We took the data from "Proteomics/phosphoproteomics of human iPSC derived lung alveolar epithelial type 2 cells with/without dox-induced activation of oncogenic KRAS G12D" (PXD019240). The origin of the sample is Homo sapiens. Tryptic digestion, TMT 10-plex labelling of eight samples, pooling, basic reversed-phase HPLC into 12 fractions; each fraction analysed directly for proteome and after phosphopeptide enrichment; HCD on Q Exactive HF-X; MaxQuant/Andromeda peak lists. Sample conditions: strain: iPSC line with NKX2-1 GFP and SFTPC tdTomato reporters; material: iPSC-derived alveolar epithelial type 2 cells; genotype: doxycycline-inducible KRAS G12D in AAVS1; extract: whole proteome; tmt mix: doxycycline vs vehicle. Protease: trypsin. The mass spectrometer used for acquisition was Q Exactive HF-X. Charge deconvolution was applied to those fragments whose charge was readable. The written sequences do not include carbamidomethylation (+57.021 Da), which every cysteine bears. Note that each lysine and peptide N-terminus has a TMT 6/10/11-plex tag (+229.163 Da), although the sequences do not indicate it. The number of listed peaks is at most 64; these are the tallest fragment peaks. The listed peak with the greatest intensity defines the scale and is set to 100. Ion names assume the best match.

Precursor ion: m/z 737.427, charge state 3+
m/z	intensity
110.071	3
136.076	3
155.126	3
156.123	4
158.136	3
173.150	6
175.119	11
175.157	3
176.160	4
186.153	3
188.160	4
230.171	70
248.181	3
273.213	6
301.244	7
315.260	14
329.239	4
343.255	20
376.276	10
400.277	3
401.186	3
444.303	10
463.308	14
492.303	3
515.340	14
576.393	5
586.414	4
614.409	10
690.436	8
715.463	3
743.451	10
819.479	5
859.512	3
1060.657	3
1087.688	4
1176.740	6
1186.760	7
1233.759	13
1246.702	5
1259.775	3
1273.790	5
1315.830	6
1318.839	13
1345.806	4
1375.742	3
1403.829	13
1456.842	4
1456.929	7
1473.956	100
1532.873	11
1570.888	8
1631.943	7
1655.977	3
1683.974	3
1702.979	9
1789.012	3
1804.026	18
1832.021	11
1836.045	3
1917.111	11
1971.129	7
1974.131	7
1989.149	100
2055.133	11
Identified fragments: 376.276 = y1 +K, 463.308 = y2 +S, 576.393 = y3 +I, 690.436 = y4 +N, 819.479 = y5 +E, 1176.740 = y6 +K, 343.255 = b1 +L, 444.303 = b2 +T, 515.340 = b3 +A, 614.409 = b4 +V, 743.451 = b5 +E, 1259.775 = y7-CH4SO, 1403.829 = y9-CH4SO, 1532.873 = y10-CH4SO, 1631.943 = y11-CH4SO, 1702.979 = y12-CH4SO, 1804.026 = y13-CH4SO, 1456.842 = b10-CH4SO, 1570.888 = b11-CH4SO, 1683.974 = b12-CH4SO, 315.260 = a1, 586.414 = a4, 230.171 = intact tag
Possible identities:
1) LTAVEGSM(ox)KENISK (0.99)
PTMs: oxidation on M8 | Elemental formula: C87[13C]12H171N20[15N]3O30S | Explained intensity: 40% | Backbone bonds with an ion: 11 of 13 | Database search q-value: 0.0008 | Source protein: Enhancer of mRNA-decapping protein 4 (EDC4, Q6P2E9) | Location: 1074-1087 | Protein's organism: Homo sapiens | Neutral mass: 2209.259 Da | Stretches of unproven order: G6-M8